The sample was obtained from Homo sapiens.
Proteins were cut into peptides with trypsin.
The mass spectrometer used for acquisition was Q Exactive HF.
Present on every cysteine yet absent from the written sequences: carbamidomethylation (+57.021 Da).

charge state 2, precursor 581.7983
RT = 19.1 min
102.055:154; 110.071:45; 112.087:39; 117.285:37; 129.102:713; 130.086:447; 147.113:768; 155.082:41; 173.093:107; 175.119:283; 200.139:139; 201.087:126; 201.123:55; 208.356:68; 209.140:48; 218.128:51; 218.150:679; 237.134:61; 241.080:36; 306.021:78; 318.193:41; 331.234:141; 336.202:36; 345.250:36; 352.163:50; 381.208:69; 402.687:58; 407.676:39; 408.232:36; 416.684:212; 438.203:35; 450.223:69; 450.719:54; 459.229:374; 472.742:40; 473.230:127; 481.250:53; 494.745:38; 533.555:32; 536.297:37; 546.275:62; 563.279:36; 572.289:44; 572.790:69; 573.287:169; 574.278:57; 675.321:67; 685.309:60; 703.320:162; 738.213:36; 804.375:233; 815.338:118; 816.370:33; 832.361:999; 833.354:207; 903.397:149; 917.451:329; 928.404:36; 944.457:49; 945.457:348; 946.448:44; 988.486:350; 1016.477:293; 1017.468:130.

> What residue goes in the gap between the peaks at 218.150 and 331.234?
The two peaks differ by 113.084; this matches leucine or isoleucine (L/I), residue mass 113.084.

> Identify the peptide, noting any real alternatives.
RKCEEEIAK (strong, 95%)

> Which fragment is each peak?
102.055 = immonium E | 112.087 = immonium R-NH3 | 129.102 = y1-H2O | 130.086 = y1-NH3 | 147.113 = y1 | 200.139 = y2-H2O | 201.123 = y2-NH3 | 218.150 = y2 | 331.234 = y3 | 352.163 = b5++ | 407.676 = b6-H2O++ | 416.684 = b6++ | 473.230 = b7++ | 494.745 = y8-H2O++ | 572.289 = y5-NH3 | 572.790 = prec-H2O++ | 573.287 = prec-NH3++ | 574.278 = b4 | 675.321 = a5 | 685.309 = b5-H2O | 703.320 = b5 | 815.338 = b6-NH3 | 832.361 = b6 | 988.486 = y8-H2O | 1016.477 = b8

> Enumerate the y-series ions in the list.
y1, y2 and y3.

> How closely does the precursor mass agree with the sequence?
The theoretical value, m/z 581.7979, yields a relative error of +0.7 ppm.

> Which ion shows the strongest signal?
You are looking at b6 at m/z 832.361, which corresponds to the first 6 residues (RKCEEE), charge 1+.